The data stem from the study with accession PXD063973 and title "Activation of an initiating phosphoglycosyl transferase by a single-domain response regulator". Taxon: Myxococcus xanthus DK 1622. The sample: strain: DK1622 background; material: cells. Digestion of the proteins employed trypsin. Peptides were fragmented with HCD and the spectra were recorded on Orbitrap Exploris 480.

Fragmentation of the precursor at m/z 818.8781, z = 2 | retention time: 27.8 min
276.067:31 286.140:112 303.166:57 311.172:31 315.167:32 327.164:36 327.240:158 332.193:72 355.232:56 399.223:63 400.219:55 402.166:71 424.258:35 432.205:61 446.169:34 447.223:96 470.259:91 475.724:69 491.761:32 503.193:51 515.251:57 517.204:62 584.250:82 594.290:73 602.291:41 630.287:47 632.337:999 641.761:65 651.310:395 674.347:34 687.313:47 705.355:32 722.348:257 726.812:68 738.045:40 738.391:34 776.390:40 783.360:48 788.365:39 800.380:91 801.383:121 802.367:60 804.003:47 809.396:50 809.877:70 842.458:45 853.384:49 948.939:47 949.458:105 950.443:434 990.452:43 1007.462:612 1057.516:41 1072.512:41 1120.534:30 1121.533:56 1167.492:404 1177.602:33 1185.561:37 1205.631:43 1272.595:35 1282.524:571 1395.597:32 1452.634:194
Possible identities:
* ALGLDC[Carbamidomethyl]GPMAGFDNAK	99%
Error: +1.9 ppm
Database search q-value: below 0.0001
Protein: Putative NADH dehydrogenase/NAD(P)H nitroreductase MXAN_7067 (MXAN_7067, Q1CWP3)
Protein positions: 142-157
Taxon: Myxococcus xanthus
Residues the ladder does not order: N14-K16
Annotation: y10 1007.462; y12 1282.524; y9 950.443; y11 1167.492; y6 651.310; y7 722.348; y14 1452.634; a4 327.240; int. GLD 286.140; y4 447.223; b5 470.259; y11 2+ 584.250; y5 594.290; y3 332.193; precursor-H2O 2+ 809.877; y9 2+ 475.724; y14 2+ 726.812; y12 2+ 641.761; int. LGLD 399.223; b4 355.232; y8 853.384; y15 2+ 783.360; b6 630.287; b7 687.313; y10-NH3 990.452; int. GLDC[Carbamidomethyl] 446.169; y13 1395.597; y3-NH3 315.167; int. DC[Carbamidomethyl] 276.067